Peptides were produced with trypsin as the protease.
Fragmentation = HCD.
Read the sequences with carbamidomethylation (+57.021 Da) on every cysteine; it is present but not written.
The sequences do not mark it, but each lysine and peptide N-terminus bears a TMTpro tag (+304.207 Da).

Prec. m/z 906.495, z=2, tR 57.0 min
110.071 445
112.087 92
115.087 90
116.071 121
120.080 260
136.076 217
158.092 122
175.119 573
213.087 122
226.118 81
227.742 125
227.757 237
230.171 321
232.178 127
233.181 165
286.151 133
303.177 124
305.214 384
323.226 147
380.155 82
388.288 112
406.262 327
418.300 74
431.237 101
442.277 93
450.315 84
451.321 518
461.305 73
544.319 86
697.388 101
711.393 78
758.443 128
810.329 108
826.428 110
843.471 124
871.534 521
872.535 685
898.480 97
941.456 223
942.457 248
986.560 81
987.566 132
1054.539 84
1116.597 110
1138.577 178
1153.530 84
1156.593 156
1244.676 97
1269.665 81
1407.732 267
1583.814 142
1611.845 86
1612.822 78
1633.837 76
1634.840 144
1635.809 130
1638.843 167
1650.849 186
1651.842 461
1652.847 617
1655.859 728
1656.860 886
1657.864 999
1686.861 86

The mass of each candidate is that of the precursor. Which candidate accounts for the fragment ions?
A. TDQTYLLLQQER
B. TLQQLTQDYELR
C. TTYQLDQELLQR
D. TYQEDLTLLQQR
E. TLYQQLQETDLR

TYQEDLTLLQQR, listed as D. Count the b and y ions that match: 2 for A, 2 for B, 3 for C, 12 for D and 2 for E.

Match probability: 99%
Peak identities: 175.12 = y1; 303.18 = y2; 431.24 = y3; 544.32 = y4; 758.44 = y6; 871.53 = y7; 986.56 = y8; 406.26 = b1; 697.39 = b3; 826.43 = b4; 941.46 = b5; 1054.54 = b6; 158.09 = y1-NH3; 286.15 = y2-NH3; 112.09 = immonium R-NH3; 136.08 = immonium Y; 305.21 = whole tag; 942.46 = b5 M+1